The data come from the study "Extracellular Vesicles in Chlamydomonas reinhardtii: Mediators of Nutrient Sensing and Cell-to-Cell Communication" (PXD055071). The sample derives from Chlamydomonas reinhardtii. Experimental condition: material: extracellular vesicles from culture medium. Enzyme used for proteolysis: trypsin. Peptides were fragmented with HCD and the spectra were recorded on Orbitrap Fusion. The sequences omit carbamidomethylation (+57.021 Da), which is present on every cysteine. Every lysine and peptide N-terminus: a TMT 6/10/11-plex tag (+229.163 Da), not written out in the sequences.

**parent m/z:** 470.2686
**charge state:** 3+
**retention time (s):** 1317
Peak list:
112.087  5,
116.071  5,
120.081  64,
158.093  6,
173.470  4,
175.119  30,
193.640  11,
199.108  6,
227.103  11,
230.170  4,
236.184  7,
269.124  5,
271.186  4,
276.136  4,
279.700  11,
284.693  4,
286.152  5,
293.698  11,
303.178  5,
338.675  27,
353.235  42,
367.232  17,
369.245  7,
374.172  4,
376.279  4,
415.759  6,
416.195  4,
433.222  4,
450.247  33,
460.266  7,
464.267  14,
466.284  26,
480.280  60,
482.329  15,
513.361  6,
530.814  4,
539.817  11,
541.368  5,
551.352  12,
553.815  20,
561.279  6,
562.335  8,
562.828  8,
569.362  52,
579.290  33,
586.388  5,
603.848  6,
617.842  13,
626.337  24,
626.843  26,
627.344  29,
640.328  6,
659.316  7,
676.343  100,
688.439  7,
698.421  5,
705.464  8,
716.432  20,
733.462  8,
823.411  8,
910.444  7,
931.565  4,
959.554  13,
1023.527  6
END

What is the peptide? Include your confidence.
RLSFPEFQR 99%

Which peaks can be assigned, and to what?
676.34 y5
120.08 imm. F
480.28 b6²⁺
569.36 b3-NH3
450.25 y3
579.29 y4
175.12 y1
338.68 y5²⁺
716.43 b4-NH3
553.82 b7²⁺
367.23 b4²⁺
482.33 b2-NH3
464.27 prec-H2O³⁺
959.55 b6
617.84 b8²⁺
227.10 PE internal
193.64 b1²⁺
293.70 b3²⁺
823.41 y6
705.46 a4
733.46 b4
910.44 y7
659.32 y5-NH3
158.09 y1-NH3
415.76 b5²⁺
199.11 PE-CO internal
561.28 y4-H2O
1023.53 y8
286.15 y2-NH3
112.09 imm. R-NH3
303.18 y2
586.39 b3
931.57 a6
433.22 y3-NH3
230.17 tag ion
276.14 FQ internal
284.69 b3-H2O²⁺
374.17 FPE internal

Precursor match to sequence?
m/z (calc) = 470.2681; error = +1.0 ppm.

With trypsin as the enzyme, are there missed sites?
The peptide has 1, after R1.